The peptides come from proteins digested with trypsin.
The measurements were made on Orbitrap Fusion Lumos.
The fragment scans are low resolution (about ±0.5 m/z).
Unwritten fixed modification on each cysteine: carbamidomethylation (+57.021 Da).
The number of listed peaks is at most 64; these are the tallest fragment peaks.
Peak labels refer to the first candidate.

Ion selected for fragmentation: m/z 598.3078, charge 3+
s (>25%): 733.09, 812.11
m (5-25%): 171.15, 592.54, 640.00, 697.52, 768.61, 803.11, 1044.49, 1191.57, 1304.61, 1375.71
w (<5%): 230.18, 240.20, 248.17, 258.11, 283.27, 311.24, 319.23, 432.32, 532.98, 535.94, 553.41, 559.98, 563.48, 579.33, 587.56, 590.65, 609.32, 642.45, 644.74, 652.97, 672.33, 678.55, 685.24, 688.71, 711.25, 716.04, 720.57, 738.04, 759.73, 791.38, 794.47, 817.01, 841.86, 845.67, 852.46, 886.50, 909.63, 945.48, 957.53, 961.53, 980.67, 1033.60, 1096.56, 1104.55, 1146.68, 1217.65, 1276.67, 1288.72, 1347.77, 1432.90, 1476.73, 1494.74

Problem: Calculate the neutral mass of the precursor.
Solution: 1791.902 Da = 3 × (m/z − 1.00728).

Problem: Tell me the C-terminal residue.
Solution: Lysine, symbol K.

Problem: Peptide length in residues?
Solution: A total of 17 residues.

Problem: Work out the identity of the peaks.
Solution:
m/z 248.17: y2 +TK
m/z 319.23: y3 +A
m/z 432.32: y4 +L
m/z 579.33: y5 +F
m/z 678.55: y6 +V
m/z 532.98: y9²⁺ +RDD
m/z 640.00: y11²⁺ +VD
m/z 697.52: y12²⁺ +D
m/z 733.09: y13²⁺ +A
m/z 768.61: y14²⁺ +A
m/z 812.11: y15²⁺ +S
m/z 171.15: b2 +GL
m/z 258.11: b3 +S
m/z 1375.71: y12-H2O
m/z 803.11: y15-H2O²⁺
m/z 240.20: b3-H2O
m/z 311.24: b4-H2O
m/z 592.54: prec-H2O³⁺

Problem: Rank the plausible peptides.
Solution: GLSAADVDRDDVFLATK
Confidence: 99%
Other possibilities: none close

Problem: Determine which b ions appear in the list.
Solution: b2 and b3.

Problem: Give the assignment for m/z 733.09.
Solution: m/z 733.09 corresponds to y13²⁺, i.e. the last 13 residues (ADVDRDDVFLATK), charge 2+.